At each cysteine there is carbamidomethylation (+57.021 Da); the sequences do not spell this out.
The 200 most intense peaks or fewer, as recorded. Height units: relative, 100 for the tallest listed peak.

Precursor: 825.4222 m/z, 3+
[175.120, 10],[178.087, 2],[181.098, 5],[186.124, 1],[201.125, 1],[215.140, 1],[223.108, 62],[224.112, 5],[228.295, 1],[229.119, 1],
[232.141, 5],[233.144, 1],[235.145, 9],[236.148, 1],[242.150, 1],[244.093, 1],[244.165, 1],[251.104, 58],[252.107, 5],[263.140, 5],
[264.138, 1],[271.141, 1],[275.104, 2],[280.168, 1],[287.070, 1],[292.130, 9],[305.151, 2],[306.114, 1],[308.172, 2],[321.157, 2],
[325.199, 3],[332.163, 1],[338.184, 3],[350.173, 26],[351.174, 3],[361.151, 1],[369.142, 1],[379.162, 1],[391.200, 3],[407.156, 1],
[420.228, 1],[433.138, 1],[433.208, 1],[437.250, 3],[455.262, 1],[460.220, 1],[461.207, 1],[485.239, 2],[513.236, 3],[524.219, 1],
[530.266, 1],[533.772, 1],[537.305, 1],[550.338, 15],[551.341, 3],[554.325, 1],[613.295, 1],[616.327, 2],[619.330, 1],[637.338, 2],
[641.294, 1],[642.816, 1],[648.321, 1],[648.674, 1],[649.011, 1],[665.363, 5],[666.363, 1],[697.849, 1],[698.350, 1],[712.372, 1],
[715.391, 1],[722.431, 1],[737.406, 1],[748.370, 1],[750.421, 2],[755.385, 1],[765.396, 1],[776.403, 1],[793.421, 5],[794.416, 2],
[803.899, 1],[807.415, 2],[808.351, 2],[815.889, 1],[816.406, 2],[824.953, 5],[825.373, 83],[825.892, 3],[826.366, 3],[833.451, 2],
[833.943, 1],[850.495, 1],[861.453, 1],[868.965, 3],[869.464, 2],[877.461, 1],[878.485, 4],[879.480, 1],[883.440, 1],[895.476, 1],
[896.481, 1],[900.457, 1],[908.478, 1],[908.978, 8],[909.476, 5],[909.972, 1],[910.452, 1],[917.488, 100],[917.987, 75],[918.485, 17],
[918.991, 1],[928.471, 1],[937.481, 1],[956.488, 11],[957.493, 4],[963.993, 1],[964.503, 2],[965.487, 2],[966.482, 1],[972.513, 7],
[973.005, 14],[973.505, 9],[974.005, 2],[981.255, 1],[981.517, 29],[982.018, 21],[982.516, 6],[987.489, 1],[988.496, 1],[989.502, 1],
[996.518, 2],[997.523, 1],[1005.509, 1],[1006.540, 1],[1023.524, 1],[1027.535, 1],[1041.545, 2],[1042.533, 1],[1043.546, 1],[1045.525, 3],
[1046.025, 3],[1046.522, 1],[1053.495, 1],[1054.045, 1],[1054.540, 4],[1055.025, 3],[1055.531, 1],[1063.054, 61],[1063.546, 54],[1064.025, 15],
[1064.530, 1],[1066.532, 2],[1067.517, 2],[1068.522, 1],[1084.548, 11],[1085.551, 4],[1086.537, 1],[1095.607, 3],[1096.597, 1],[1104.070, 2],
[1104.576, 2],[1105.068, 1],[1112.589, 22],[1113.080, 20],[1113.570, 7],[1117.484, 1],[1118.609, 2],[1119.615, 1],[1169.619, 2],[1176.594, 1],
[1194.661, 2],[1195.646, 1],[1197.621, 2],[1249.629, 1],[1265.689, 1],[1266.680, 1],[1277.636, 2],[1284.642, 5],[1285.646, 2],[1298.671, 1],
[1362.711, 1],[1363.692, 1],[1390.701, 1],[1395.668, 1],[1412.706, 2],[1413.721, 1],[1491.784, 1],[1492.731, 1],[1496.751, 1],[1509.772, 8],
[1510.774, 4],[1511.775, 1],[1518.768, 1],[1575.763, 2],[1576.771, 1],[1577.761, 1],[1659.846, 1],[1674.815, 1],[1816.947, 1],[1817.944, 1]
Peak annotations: y1 at 175.120 | internal DI-CO at 201.125 | internal TI at 215.140 | a2 at 223.108 | a2 13C at 224.112 | internal DI at 229.119 | internal YV-CO at 235.145 | internal YV-CO 13C at 236.148 | internal IQ at 242.150 | internal QD at 244.093 | b2 at 251.104 | b2 13C at 252.107 | internal YV at 263.140 | internal YQ at 292.130 | y2-NH3 at 321.157 | internal PAR at 325.199 | b3-H2O at 332.163 | y2 at 338.184 | b3 at 350.173 | b3 13C at 351.174 | internal VYQ at 391.200 | internal YQD at 407.156 | y3-NH3 at 420.228 | y3 at 437.250 | internal YQPA at 460.220 | a4 at 485.239 | b4 at 513.236 | y8-H2O^2 at 533.772 | y4 at 550.338 | y4 13C at 551.341 | b5 at 641.294 | y5 at 665.363 | y5 13C at 666.363 | y11-H2O^2 at 697.849 | y11-H2O^2 13C at 698.350 | y12^2 at 755.385 | y6-NH3 at 776.403 | y6 at 793.421 | y13^2 at 833.451 | y14^2 at 868.965 | y14^2 13C at 869.464 | y15-H2O^2 at 908.478 | y15-NH3^2 at 908.978 | y15-NH3^2 13C at 909.476 | y15-NH3^2 13C2 at 909.972 | y15^2 at 917.488 | y15^2 13C at 917.987 | y15^2 13C2 at 918.485 | y15^2 13C3 at 918.991 | y7 at 956.488 | y7 13C at 957.493 | b8 at 965.487 | b8 13C at 966.482 | y16-H2O^2 at 972.513 | y16-NH3^2 at 973.005 | y16-NH3^2 13C at 973.505 | y16-NH3^2 13C2 at 974.005 | y16^2 at 981.517 | y16^2 13C at 982.018 | y16^2 13C2 at 982.516 | b9-NH3 at 1045.525 | b9-NH3 13C at 1046.522 | y17-H2O^2 at 1054.045 | y17-NH3^2 at 1054.540 | y17^2 at 1063.054 | y8-H2O at 1066.532 | y8-NH3 at 1067.517 | y8-NH3 13C at 1068.522 | y8 at 1084.548 | y8 13C at 1085.551 | y18-NH3^2 at 1104.070 | y18-NH3^2 13C at 1104.576 | y18-NH3^2 13C2 at 1105.068 | y18^2 at 1112.589 | b10 at 1176.594 | y9 at 1197.621 | b11 at 1277.636 | y10 at 1298.671 | b12 at 1390.701 | y11 at 1412.706 | y11 13C at 1413.721 | y12-H2O at 1491.784 | y12-NH3 at 1492.731 | y12 at 1509.772 | y12 13C at 1510.774 | y12 13C2 at 1511.775 | b13 at 1518.768 | y15-NH3 at 1816.947 | y15-NH3 13C at 1817.944
Potential peptides:
1. SYVYQPARPNTIQYQDIVYR: 0.99
Modified residues: none; Formula: C113H168N30O33; Intensity explained: 68%; Protein: Salivary secreted peptide (101738476, A0A8R2M418); Position in protein: 43-62; Protein's organism: Bombyx mori; Order taken from the database: S1-Y2

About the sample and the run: The material is from Bombyx mori. Sample conditions: material: whole animal; time: pupa, day 3 post-pupation; stage: pupa. Digested with trypsin. How were the spectra acquired? On Orbitrap Exploris 480, using HCD.